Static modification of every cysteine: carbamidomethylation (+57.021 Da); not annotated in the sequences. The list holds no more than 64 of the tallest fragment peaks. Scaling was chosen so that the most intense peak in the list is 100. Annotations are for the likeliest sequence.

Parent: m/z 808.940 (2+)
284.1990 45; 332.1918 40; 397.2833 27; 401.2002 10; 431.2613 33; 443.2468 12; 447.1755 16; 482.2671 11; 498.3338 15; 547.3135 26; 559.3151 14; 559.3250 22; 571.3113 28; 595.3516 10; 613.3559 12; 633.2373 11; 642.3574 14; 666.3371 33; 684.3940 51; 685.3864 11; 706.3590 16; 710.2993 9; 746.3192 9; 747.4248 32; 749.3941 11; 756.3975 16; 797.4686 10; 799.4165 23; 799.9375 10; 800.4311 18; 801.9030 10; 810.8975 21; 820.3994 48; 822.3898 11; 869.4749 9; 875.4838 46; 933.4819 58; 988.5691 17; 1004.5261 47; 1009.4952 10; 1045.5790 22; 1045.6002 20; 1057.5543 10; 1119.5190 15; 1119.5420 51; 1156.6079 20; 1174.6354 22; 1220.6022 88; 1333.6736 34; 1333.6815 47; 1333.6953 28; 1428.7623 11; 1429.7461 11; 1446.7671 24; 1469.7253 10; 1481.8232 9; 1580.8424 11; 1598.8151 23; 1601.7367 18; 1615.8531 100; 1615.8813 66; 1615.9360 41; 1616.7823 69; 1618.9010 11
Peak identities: 332.19 is y3 +ANK, 431.26 is y4 +V, 559.32 is y6 +GA, 706.36 is y7 +M[Oxidation], 820.40 is y8 +N, 933.48 is y9 +L, 1004.53 is y10 +A, 1119.54 is y11 +D, 1220.60 is y12 +T, 1333.68 is y13 +I, 1446.77 is y14 +I, 284.20 is b3 +GLI, 397.28 is b4 +I, 498.33 is b5 +T, 613.36 is b6 +D, 684.39 is b7 +A, 797.47 is b8 +L, 642.36 is y7-CH4SO, 756.40 is y8-CH4SO, 1428.76 is y14-H2O, 1429.75 is y14-NH3, 595.35 is b6-H2O, 799.94 is prec-H2O++, 800.43 is prec-NH3++
Putative peptide: GLIITDALNM[Oxidation]GAVANK
Estimated confidence: 0.99
Matched intensity: 44%
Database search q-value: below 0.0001
Neutral mass: 1615.865 Da
Residues the ladder does not order: G1-L2, G11-A12, A14-K16

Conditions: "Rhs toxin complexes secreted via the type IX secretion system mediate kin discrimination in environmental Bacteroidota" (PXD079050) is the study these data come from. The sample was prepared from Chryseobacterium nematophagum. The sample was digested using trypsin. Instrument: timsTOF HT.